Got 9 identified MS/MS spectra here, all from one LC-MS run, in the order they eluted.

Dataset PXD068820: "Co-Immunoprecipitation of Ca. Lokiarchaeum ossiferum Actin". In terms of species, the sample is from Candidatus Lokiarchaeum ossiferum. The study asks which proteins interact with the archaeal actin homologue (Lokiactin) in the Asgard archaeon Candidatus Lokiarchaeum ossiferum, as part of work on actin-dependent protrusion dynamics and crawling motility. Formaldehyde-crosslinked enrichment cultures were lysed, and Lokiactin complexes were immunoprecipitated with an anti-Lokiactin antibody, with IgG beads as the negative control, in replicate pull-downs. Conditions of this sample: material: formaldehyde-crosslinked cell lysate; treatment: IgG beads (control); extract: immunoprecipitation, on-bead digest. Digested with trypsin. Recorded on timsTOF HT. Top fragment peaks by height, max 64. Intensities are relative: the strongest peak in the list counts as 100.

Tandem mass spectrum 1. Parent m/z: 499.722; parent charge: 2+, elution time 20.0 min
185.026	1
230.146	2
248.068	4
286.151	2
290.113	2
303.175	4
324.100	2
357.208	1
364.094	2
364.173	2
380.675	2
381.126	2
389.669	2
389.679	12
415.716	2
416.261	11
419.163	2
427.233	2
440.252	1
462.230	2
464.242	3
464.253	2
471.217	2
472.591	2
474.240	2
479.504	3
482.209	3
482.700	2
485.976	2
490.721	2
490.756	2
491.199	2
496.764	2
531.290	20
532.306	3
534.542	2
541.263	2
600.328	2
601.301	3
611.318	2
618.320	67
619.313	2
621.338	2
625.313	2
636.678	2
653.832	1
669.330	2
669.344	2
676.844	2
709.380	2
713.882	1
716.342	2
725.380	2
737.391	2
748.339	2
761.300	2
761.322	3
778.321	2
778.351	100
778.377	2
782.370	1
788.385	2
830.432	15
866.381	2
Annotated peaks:
m/z 303.175: y2 +QR
m/z 416.261: y3 +I
m/z 531.290: y4 +D
m/z 618.320: y5 +S
m/z 778.351: y6 +C[Carbamidomethyl]
m/z 389.679: y6²⁺
m/z 381.126: b3 +GYC[Carbamidomethyl]
m/z 286.151: y2-NH3
m/z 761.322: y6-NH3
m/z 380.675: y6-H2O²⁺
m/z 490.721: parent-H2O²⁺
m/z 248.068: int. C[Carbamidomethyl]S
m/z 324.100: int. YC[Carbamidomethyl]
ID: GYC[Carbamidomethyl]SDIQR
Confidence in the match: almost certain, 99%
Alternatives: n/a
Calculated monoisotopic mass: 997.4287 Da
Bond coverage: 5 of 7
Observed mass: 997.429 Da

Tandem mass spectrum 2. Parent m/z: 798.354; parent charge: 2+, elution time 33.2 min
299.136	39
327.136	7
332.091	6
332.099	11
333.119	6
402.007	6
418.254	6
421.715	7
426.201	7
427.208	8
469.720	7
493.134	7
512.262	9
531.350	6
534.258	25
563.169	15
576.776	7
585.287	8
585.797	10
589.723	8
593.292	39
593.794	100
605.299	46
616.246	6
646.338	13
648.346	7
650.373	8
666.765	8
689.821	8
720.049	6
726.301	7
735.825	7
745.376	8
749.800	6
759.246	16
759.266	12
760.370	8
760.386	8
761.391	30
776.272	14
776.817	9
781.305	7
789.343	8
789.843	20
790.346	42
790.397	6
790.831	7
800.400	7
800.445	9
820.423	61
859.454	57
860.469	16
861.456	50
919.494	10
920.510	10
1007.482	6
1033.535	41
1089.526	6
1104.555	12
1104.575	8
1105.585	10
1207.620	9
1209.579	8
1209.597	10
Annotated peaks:
m/z 531.350: y5
m/z 820.423: y7 +C[Carbamidomethyl]E
m/z 919.494: y8 +V
m/z 1033.535: y9 +N
m/z 1104.575: y10 +A
m/z 689.821: y12²⁺ +NC[Carbamidomethyl]
m/z 332.099: b3 +C[Carbamidomethyl]GN
m/z 563.169: b5 +C[Carbamidomethyl]A
m/z 776.272: b7 +NV
m/z 759.246: b7-NH3
m/z 789.343: parent-H2O²⁺
m/z 789.843: parent-NH3²⁺
m/z 1105.585: y10 isotope
ID: C[Carbamidomethyl]GNC[Carbamidomethyl]ANVC[Carbamidomethyl]ELTAVK
Confidence in the match: almost certain, 99%
Alternatives: n/a
Calculated monoisotopic mass: 1594.6902 Da
Bond coverage: 7 of 13
Source protein: CoB--CoM heterodisulfide reductase iron-sulfur subunit A (NEF87_004621, A0ABY6HYB2)
Observed mass: 1594.693 Da

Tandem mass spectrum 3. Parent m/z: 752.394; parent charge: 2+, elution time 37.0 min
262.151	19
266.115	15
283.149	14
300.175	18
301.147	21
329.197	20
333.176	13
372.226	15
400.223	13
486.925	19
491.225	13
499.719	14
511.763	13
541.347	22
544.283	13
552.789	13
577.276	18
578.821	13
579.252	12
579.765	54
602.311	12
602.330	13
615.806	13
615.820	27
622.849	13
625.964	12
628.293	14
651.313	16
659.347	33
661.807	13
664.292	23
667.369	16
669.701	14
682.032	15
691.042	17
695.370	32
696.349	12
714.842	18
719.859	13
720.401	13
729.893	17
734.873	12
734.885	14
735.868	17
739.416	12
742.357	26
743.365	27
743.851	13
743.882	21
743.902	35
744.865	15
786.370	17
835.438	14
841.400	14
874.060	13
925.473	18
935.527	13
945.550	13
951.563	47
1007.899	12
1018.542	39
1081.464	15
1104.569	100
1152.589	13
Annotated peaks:
m/z 329.197: y3 +GPR
m/z 541.347: y5 +VL
m/z 1104.569: y10
m/z 552.789: y10²⁺
m/z 602.330: y11²⁺ +V
m/z 659.347: y12²⁺ +N
m/z 301.147: b3 +VSN
m/z 400.223: b4 +V
m/z 544.283: y10-NH3²⁺
m/z 786.370: b8-CH4SO
m/z 372.226: a4
m/z 720.401: parent-CH4SO²⁺
m/z 743.882: parent-NH3²⁺
ID: VSNVSSM[Oxidation]EIVLGPR
Confidence in the match: highly likely, 90%
Alternatives: n/a
Calculated monoisotopic mass: 1502.7763 Da
Bond coverage: 5 of 13
Source protein: DNA/RNA-binding protein Alba (albA, A0ABY6HSQ8)
Observed mass: 1502.773 Da

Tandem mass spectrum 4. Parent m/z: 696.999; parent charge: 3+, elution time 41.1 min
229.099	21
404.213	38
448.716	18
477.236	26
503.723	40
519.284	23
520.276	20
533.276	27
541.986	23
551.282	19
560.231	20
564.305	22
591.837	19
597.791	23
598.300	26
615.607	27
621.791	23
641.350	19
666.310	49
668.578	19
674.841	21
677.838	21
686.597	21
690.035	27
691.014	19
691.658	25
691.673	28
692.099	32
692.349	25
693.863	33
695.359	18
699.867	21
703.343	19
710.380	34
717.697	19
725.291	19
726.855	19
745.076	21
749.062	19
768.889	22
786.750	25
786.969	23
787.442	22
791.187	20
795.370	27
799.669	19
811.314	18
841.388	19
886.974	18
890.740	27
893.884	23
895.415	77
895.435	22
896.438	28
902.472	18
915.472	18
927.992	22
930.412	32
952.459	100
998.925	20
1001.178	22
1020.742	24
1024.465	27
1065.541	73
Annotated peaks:
m/z 404.213: y4
m/z 551.282: y5 +F
m/z 666.310: y6 +D
m/z 895.415: y8 +TQ
m/z 1024.465: y9 +E
m/z 952.459: b8
m/z 1065.541: b9 +I
m/z 533.276: b9²⁺
m/z 597.791: b10²⁺ +E
m/z 503.723: y9-H2O²⁺
m/z 703.343: b12-H2O²⁺
ID: FVHPIDQDIETQDFADAK
Confidence in the match: highly likely, 90%
Alternatives: n/a
Calculated monoisotopic mass: 2087.9800 Da
Bond coverage: 6 of 17
Source protein: Gelsolin-like domain-containing protein (NEF87_003151, A0ABY6HTX3)
Observed mass: 2087.975 Da

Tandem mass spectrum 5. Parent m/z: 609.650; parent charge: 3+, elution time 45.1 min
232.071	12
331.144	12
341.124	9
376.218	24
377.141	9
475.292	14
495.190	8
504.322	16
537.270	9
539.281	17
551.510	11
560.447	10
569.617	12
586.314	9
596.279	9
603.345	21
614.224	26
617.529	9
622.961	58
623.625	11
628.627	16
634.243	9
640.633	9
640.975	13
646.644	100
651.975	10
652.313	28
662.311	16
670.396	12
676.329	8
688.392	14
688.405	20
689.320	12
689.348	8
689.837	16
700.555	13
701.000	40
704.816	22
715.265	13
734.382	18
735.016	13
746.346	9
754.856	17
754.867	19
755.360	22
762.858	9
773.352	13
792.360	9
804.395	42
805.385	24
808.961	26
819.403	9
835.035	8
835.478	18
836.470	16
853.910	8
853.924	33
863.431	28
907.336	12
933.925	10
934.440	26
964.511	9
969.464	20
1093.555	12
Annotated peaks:
m/z 475.292: y4
m/z 603.345: y5 +Q
m/z 734.382: y6 +M
m/z 863.431: y7 +E
m/z 662.311: y11²⁺
m/z 504.322: b4
m/z 688.405: b6 +PS
m/z 835.478: b7 +F
m/z 964.511: b8 +E
m/z 1093.555: b9 +E
m/z 586.314: y5-NH3
m/z 670.396: b6-H2O
ID: KIVYPSFEEMQTNLK
Confidence in the match: almost certain, 99%
Alternatives: n/a
Calculated monoisotopic mass: 1825.9284 Da
Bond coverage: 7 of 14
Source protein: Indolepyruvate oxidoreductase subunit IorB (NEF87_005011, A0ABY6HZF7)
Observed mass: 1825.928 Da

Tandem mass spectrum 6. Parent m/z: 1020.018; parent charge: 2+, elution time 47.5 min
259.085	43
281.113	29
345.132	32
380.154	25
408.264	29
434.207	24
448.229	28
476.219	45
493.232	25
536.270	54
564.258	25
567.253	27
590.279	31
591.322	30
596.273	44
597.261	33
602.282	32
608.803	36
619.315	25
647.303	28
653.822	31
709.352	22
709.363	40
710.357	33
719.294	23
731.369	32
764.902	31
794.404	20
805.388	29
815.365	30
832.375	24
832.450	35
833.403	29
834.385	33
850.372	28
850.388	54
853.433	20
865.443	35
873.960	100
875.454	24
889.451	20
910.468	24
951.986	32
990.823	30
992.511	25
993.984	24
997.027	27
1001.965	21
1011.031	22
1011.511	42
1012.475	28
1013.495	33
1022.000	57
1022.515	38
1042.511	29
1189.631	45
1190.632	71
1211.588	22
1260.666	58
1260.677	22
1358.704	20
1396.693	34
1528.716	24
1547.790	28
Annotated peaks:
m/z 596.273: y5
m/z 709.352: y6 +I
m/z 865.443: y8 +GV
m/z 1189.631: y11 +PNL
m/z 1260.666: y12 +A
m/z 873.960: y17²⁺
m/z 493.232: b4
m/z 850.388: b8
m/z 764.902: y15-H2O²⁺
m/z 647.303: b6-H2O
m/z 1011.511: parent-NH3²⁺
ID: EYSIATNAPNLGVITSTC[Carbamidomethyl]K
Confidence in the match: highly likely, 90%
Alternatives: n/a
Calculated monoisotopic mass: 2038.0041 Da
Bond coverage: 7 of 18
Source protein: Exosome complex component Csl4 (NEF87_001958, A0ABY6HQ78)
Observed mass: 2038.021 Da

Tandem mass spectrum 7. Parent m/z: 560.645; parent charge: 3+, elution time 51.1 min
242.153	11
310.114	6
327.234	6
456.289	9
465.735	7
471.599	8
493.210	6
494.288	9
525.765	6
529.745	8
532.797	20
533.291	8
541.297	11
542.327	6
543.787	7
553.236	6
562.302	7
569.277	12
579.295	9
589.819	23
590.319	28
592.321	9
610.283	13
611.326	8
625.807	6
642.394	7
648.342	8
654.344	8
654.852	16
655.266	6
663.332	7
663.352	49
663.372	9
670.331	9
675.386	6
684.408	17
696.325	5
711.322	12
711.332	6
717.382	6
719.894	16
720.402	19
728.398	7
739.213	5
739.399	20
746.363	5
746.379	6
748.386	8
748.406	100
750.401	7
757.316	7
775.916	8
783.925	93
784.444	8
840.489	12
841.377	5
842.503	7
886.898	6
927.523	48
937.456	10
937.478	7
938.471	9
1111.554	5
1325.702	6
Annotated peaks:
m/z 456.289: y4
m/z 684.408: y6 +DI
m/z 840.489: y8 +GV
m/z 927.523: y9 +S
m/z 532.797: y10²⁺ +H
m/z 589.819: y12²⁺ +GG
m/z 1325.702: y13 +F
m/z 663.352: y13²⁺
m/z 719.894: y14²⁺ +L
m/z 748.406: y15²⁺ +G
m/z 783.925: y16²⁺ +A
m/z 242.153: b3 +IAG
m/z 1111.554: b12
m/z 648.342: b14²⁺ +IA
m/z 654.344: y13-H2O²⁺
m/z 739.399: y15-H2O²⁺
m/z 590.319: y12²⁺ isotope
m/z 720.402: y14²⁺ isotope
ID: IAGLFGGHSGVDIALPR
Confidence in the match: almost certain, 99%
Alternatives: n/a
Calculated monoisotopic mass: 1678.9155 Da
Bond coverage: 12 of 16
Source protein: Peptidase M20 dimerisation domain-containing protein (NEF87_000640, A0ABY6HLH0)
Observed mass: 1678.913 Da

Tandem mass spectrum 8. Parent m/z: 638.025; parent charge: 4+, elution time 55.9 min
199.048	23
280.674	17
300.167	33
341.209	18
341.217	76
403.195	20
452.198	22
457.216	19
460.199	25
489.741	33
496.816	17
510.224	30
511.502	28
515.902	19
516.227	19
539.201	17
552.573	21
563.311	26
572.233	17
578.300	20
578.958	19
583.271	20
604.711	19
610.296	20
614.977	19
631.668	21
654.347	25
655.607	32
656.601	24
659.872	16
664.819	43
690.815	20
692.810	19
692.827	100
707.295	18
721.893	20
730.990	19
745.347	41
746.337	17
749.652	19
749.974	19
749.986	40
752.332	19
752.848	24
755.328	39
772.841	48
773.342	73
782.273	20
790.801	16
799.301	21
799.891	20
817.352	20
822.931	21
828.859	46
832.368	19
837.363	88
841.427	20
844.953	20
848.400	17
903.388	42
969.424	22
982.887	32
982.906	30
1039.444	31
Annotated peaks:
m/z 341.217: y3 +PPK
m/z 841.427: y7
m/z 489.741: y8²⁺ +H
m/z 692.827: y11²⁺ +GYW
m/z 772.841: y12²⁺ +C[Carbamidomethyl]
m/z 837.363: y13²⁺ +E
m/z 982.906: y15²⁺ +C[Carbamidomethyl]M
m/z 655.607: y15³⁺
m/z 1039.444: y16²⁺ +L
m/z 755.328: y17³⁺ +W
m/z 817.352: y18³⁺ +W
m/z 745.347: b5
m/z 828.859: y13-NH3²⁺
m/z 773.342: y12²⁺ isotope
ID: VWWLC[Carbamidomethyl]MEC[Carbamidomethyl]GYWHYAEHPPK
Confidence in the match: almost certain, 99%
Alternatives: n/a
Calculated monoisotopic mass: 2548.0915 Da
Bond coverage: 11 of 18
Source protein: Ferritin-like diiron domain-containing protein (NEF87_002171, A0ABY6HTK6)
Observed mass: 2548.071 Da

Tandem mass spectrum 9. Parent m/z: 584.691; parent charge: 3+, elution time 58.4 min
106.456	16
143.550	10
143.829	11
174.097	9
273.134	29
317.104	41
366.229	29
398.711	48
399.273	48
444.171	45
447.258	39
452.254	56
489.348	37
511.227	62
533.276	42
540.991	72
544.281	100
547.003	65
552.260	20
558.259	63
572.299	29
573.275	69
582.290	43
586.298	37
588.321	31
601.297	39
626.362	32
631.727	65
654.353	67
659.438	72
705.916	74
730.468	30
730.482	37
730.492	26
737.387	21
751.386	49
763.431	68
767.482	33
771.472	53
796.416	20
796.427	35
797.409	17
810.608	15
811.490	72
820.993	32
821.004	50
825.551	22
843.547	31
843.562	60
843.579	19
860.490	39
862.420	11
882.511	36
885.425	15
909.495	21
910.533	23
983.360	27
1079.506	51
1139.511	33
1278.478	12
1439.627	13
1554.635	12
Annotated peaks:
m/z 489.348: y4
m/z 659.438: y6 +GL
m/z 730.482: y7 +A
m/z 843.562: y8 +L
m/z 771.472: y15²⁺
m/z 796.416: b8
m/z 909.495: b9 +I
m/z 825.551: y8-H2O
m/z 705.916: y14-H2O²⁺
m/z 811.490: y16-NH3²⁺
ID: IPLVDSNGILAGLITKK
Confidence in the match: highly likely, 90%
Alternatives: n/a
Calculated monoisotopic mass: 1751.0557 Da
Bond coverage: 6 of 16
Source protein: Inosine-5'-monophosphate dehydrogenase (NEF87_001438, A0ABY6HPA0)
Observed mass: 1751.051 Da